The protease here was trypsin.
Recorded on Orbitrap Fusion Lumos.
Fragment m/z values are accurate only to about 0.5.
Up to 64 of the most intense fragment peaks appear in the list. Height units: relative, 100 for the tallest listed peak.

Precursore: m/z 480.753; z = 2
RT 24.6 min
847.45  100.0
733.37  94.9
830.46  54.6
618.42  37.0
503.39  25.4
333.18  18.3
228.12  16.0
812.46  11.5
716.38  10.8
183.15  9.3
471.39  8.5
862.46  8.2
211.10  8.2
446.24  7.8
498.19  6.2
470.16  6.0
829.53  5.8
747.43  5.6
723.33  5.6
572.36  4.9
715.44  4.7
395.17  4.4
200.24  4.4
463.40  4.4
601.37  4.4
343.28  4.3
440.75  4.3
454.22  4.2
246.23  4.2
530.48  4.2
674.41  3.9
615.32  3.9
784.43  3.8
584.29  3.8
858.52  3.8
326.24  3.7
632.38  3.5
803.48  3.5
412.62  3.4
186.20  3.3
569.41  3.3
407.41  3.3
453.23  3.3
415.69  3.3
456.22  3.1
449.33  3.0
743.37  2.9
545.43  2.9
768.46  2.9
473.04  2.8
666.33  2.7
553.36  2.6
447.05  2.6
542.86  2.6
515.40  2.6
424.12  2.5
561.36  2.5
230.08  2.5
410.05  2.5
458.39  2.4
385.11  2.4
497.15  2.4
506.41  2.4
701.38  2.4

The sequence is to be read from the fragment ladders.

A neutral mass of 959.491 Da follows from the precursor at m/z 480.753 with charge 2+.

y-ion ladder, read starting at the C-terminus, from H2O plus a proton (19.018):
y2 246.23: +227.21 = a gap (could be A + R, or K/Q + V, or L/I + N, in either order)
y3 333.18: +86.95 = S
y4 446.24: +113.06 = L/I
y5 503.39: +57.15 = G
y6 618.42: +115.03 = D
y7 733.37: +114.95 = D
y8 847.45: +114.08 = N
Delta (MH+ - last y): 113.05 = L/I

From a start of one proton (1.007), the b ions read from the N-terminal end:
b2 228.12: +227.11 = a gap (could be A + R, or K/Q + V, or L/I + N, in either order)
b3 343.28: +115.16 = D

Combined: LNDDGLS[227.21]. These steps give only the mass of each gap. Read L as L or I.

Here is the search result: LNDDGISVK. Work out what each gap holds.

VK weighs 227.163, for the gap of 227.21.
The peptide's calculated mass is 959.492 Da.

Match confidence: very strong
Assignments: 200.24 = a(2); 211.10 = b(2)-NH3; 228.12 = b(2); 246.23 = y(2); 326.24 = b(3)-NH3; 333.18 = y(3); 343.28 = b(3); 446.24 = y(4); 447.05 = y(4) isotope; 497.15 = b(5)-H2O; 498.19 = b(5)-NH3; 503.39 = y(5); 601.37 = y(6)-NH3; 618.42 = y(6); 716.38 = y(7)-NH3; 733.37 = y(7); 830.46 = y(8)-NH3; 847.45 = y(8)